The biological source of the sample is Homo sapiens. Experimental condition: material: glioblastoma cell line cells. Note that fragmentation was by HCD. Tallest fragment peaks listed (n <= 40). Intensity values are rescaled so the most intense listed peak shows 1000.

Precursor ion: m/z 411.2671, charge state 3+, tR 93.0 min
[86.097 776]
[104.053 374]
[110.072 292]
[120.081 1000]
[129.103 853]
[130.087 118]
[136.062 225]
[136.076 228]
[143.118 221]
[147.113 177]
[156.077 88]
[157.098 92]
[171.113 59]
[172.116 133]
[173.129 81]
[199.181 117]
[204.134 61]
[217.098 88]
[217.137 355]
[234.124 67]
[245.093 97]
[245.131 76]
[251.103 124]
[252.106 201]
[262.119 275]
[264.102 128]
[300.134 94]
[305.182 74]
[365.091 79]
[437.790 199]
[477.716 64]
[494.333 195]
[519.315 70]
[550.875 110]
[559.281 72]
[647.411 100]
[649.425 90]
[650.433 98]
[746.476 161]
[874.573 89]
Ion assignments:
  147.113 y1 +K
  204.134 y2 +G
  305.182 y3 +T
  519.315 y5 +TL
  647.411 y6 +K
  746.476 y7 +V
  874.573 y8 +K
  437.790 y8 2+
  494.333 y9 2+ +I
  550.875 y10 2+ +L
  245.131 b2 +ML
  129.103 y1-H2O
  130.087 y1-NH3
  217.137 a2
  86.097 imm(L/I)
  104.053 imm(M)
Match: MLIKVKTLTGK (confidence 0.99)
PTMs: none
Elemental formula: C56H106N14O14S
Theoretical neutral mass: 1230.7734 Da
Precursor error: +4.9 ppm
Intensity explained: 49%
Protein: Ubiquitin-like protein NEDD8 (NEDD8, Q15843)
Location: 1-11
Precursor neutral mass: 1230.779 Da